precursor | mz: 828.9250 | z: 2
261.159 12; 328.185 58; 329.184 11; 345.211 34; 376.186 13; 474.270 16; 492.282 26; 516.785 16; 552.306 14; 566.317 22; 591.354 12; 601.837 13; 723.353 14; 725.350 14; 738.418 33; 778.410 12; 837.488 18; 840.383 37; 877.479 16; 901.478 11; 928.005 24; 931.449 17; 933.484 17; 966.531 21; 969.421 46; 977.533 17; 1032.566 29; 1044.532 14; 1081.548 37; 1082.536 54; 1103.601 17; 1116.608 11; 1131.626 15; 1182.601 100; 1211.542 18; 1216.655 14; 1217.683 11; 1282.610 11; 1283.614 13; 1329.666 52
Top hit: VDLFTDEVFVFTPK
How sure: 90%
Mods: none
Molecular formula: C80H117N15O23
Error: -5.6 ppm
Cleavages seen: 9 of 13
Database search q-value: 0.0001
Precursor neutral mass: 1655.835 Da
Annotated peaks: 1182.601 = y10, 328.185 = b3, 1329.666 = y11, 1081.548 = y9, 345.211 = y3, 738.418 = y6, 492.282 = y4, 966.531 = y8, 837.488 = y7, 474.270 = y4-H2O, 376.186 = int DLF, 591.354 = y5, 261.159 = int LF
Another precursor seems to contribute: GAWISHAPLVVAAELEDTTNYAR (3+, m/z 828.75): 723.353 = b7, 840.383 = y7, 969.421 = y8, 1032.566 = b10, 1131.626 = b11

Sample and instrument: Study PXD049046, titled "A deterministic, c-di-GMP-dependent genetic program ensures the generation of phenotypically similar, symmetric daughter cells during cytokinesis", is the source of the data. Sample species: Myxococcus xanthus. Recorded for this sample: material: cells; treatment: biotin 100 µM and cephalexin 35 µg/ml; time: 4 h; medium: 1% CTT liquid medium; extract: streptavidin enrichment of biotinylated proteins, on-bead tryptic digest. Digestion enzyme: trypsin. Instrument: Orbitrap Exploris 480 (fragmentation by HCD).